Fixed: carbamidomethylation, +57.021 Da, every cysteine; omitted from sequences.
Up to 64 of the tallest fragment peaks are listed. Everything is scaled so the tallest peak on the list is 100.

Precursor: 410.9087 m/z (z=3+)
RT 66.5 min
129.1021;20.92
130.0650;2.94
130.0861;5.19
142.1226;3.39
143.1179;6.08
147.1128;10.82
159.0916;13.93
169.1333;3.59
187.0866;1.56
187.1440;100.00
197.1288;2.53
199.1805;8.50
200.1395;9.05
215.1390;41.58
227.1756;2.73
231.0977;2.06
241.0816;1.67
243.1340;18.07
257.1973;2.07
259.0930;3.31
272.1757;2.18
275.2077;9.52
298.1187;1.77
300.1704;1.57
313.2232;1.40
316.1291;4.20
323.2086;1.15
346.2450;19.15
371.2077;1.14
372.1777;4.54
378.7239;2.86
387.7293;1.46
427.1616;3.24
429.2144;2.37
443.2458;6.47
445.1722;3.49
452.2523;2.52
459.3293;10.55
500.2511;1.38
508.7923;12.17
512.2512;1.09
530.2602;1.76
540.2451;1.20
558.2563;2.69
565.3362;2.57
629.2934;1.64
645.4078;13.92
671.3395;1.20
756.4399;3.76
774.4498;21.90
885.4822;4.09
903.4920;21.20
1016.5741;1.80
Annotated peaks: y1 +K = 147.1128, y2 +K = 275.2077, y3 +A = 346.2450, y4 +I = 459.3293, y5 +W = 645.4078, y5^2 = 323.2086, y6 +E = 774.4498, y6^2 = 387.7293, y7 +E = 903.4920, y7^2 = 452.2523, y8 +L = 1016.5741, y8^2 = 508.7923, y9^2 +L = 565.3362, b2 +TL = 215.1390, y1-18 = 129.1021, y1-17 = 130.0861, y2-18 = 257.1973, y6-18 = 756.4399, y6-18^2 = 378.7239, y7-18^2 = 443.2458, b2-18 = 197.1288, a2 = 187.1440, LL-28 internal = 199.1805, AK internal = 200.1395, LL internal = 227.1756, EE-28 internal = 231.0977, EE-18 internal = 241.0816, LE internal = 243.1340, EE internal = 259.0930, WI-28 internal = 272.1757, EW-18 internal = 298.1187, WI internal = 300.1704, IAK internal = 313.2232, EW internal = 316.1291, WIA internal = 371.2077, LEE internal = 372.1777, EEW-18 internal = 427.1616, EWI internal = 429.2144, EEW internal = 445.1722, EWIA internal = 500.2511, LEEW internal = 558.2563, imm. W = 159.0916
Best candidate: TLLEEWIAKK [99%]
Molecular formula: C58H95N13O16
Calculated monoisotopic mass: 1229.7020 Da
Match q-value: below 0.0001
Protein: pyruvate dehydrogenase (NADP(+)) (EHI_051060, C4LTX6)
Residues: 900-909

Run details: The analysed material came from Entamoeba histolytica HM-1:IMSS. Conditions of this sample: strain: HM-1:IMSS; material: trophozoites; genotype: empty vector (pEhEx-HA mock); treatment: DSP crosslinking; medium: BIS medium; extract: anti-HA co-immunoprecipitation eluate. Protease for the digest: trypsin. Acquisition was done on Orbitrap Fusion Lumos.